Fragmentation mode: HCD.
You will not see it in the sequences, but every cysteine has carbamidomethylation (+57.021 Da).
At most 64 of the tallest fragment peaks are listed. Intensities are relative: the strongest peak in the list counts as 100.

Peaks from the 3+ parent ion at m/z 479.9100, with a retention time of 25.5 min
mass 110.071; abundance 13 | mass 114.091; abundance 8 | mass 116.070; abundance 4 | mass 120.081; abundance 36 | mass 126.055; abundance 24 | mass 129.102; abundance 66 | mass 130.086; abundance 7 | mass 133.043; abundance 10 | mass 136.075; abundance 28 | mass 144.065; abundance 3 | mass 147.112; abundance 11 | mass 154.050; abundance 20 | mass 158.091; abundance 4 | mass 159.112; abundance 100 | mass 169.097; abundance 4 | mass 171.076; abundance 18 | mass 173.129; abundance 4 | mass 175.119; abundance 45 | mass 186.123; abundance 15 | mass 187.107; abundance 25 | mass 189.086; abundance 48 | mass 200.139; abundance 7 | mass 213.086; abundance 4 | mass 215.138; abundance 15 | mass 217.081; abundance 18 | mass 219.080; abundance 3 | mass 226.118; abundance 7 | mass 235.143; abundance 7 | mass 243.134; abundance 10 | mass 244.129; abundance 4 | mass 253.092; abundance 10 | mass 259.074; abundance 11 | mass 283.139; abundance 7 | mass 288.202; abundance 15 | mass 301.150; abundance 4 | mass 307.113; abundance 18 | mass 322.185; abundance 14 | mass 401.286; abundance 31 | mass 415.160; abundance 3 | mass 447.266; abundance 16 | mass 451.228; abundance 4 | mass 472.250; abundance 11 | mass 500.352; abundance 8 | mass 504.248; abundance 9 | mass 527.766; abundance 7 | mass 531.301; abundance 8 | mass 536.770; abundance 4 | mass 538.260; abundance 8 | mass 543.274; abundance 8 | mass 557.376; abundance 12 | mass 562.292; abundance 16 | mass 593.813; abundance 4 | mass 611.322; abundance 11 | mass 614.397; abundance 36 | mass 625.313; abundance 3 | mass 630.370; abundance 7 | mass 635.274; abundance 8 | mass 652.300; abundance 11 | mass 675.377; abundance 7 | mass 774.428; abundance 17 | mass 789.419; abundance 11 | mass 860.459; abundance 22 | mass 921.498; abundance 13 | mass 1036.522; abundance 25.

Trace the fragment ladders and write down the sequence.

Precursor record: m/z 479.9100 | charge 3+ | neutral mass 1436.708 Da.

The y-ion series, read from the C-terminus, with a start of 19.018 (water plus a proton):
y1 175.119: +156.101 = R
y2 288.202: +113.083 = L/I
y3 401.286: +113.084 = L/I
y4 500.352: +99.066 = V
y5 557.376: +57.024 = G
y6 614.397: +57.021 = G
y7 774.428: +160.031 = C(+57.02)
y8 921.498: +147.070 = F
y9 1036.522: +115.024 = D
From the last y ion to the whole peptide (MH+): 401.19 = an open gap

That gives {401.19}DFCGGVLLR; these steps do not settle the rest. Any L could be I.

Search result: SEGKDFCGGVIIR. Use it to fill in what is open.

The gap of 401.19 is SEGK, calculated 401.191.
The peptide's calculated mass is 1436.708 Da.

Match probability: 0.99
Fragment annotation: 120.081 [immonium F]; 133.043 [immonium C(cam)]; 158.091 [y1-NH3]; 175.119 [y1]; 189.086 [a2]; 217.081 [b2]; 288.202 [y2]; 301.150 [int GKD]; 401.286 [y3]; 500.352 [y4]; 557.376 [y5]; 611.322 [y11^2]; 614.397 [y6]; 774.428 [y7]; 921.498 [y8]; 1036.522 [y9]